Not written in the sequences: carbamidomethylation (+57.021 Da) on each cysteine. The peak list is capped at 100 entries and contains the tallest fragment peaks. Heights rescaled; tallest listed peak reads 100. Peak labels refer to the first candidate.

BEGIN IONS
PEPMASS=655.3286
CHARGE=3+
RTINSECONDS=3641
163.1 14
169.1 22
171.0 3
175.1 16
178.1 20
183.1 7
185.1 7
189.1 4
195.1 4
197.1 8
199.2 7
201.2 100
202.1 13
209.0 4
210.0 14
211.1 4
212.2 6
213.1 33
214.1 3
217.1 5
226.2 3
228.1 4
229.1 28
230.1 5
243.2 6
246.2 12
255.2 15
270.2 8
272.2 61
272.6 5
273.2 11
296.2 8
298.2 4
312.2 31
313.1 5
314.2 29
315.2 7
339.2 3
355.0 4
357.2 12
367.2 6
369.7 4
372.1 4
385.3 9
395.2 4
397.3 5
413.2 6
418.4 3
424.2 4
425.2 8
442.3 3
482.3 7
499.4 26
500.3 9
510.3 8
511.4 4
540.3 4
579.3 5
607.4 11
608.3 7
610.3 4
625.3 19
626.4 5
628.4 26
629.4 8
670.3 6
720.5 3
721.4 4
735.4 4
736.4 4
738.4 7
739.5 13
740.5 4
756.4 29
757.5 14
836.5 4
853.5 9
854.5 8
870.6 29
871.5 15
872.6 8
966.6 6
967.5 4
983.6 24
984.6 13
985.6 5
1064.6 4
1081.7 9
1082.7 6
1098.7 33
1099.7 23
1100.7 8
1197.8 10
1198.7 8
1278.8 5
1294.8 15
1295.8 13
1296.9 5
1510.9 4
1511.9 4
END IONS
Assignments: 175.1 y1+ +R, 272.2 y2+ +P, 385.3 y3+ +I, 499.4 y4+ +N, 628.4 y5+ +E, 756.4 y6+ +Q, 870.6 y7+ +N, 983.6 y8+ +I, 1098.7 y9+ +D, 1197.8 y10+ +V, 1294.8 y11+ +P, 1510.9 y13+ +DT, 229.1 b2+ +N(deam)L, 357.2 b3+ +Q, 670.3 b6+ +PDT, 255.2 y2-NH3+, 610.3 y5-H2O+, 738.4 y6-H2O+, 853.5 y7-NH3+, 212.2 b2-NH3+, 339.2 b3-H2O+, 201.2 a2+, 739.5 y6-NH3+ or a7+, 500.3 y4+ isotope, 629.4 y5+ isotope, 757.5 y6+ isotope, 871.5 y7+ isotope, 984.6 y8+ isotope, 1099.7 y9+ isotope, 1198.7 y10+ isotope, 1295.8 y11+ isotope, 1511.9 y13+ isotope
Top hit: N(deam)LQPDTPVDINQENIPR
Conf.: 0.55
Other candidates: NLQ(deam)PDTPVDINQENIPR, 0.35
Same sequence; the site is what is uncertain.
Neutral mass: 1962.964 Da

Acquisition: Protein digestion was performed with trypsin. Peptides were fragmented with HCD. Fragments were measured at unit resolution, so match them within 0.5 m/z.